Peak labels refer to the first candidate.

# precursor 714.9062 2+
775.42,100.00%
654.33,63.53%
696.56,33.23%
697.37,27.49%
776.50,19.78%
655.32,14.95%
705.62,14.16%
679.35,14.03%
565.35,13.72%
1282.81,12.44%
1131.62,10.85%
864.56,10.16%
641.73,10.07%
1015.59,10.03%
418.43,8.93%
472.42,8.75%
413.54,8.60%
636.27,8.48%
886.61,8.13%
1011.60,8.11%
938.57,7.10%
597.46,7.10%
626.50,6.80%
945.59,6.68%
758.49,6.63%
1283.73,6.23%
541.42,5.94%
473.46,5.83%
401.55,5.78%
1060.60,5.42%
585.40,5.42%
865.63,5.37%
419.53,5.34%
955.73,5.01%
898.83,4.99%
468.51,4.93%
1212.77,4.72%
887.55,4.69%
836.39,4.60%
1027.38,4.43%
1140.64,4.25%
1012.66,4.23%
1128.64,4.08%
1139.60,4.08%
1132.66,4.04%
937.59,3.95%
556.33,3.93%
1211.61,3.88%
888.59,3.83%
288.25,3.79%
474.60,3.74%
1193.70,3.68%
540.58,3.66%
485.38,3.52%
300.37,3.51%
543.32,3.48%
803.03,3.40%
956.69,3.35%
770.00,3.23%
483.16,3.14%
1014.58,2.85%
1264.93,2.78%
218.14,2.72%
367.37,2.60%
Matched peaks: y(7) = 775.42, b(7) = 654.33, y(7) isotope = 776.50, b(7) isotope = 655.32, y(5) = 565.35, b(13) = 1282.81, y(11) = 1131.62, b(9) = 864.56, y(4) = 418.43, b(7)-18 = 636.27, b(10) = 1011.60, a(7) = 626.50, y(9) = 945.59, y(7)-17 = 758.49, b(13) isotope = 1283.73, b(6) = 541.42, y(10) = 1060.60, b(9) isotope = 865.63, b(10) isotope = 1012.66, y(11) isotope = 1132.66, b(12) = 1211.61, b(12)-18 = 1193.70, y(2) = 218.14
Peptide: ALLADGLPIFSLAQ (prob. 99%)
PTMs: none
Formula: C67H109N15O19
Error: -3.2 ppm
Cleavages seen: 9 of 13
Source protein: ABC transporter (sll0759, Q55619)
Location: 293-306
Taxon: Synechocystis sp.
Specificity: one end was not made by the enzyme
Stretches of unproven order: A1-L3, P8-I9, S11-L12

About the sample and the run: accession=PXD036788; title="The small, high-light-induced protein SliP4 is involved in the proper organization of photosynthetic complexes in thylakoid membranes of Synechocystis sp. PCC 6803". Sample origin: Synechocystis sp. PCC 6803. Proteolytic enzyme: trypsin. These spectra were measured on LTQ Orbitrap Velos. Fragment m/z values are accurate only to about 0.5.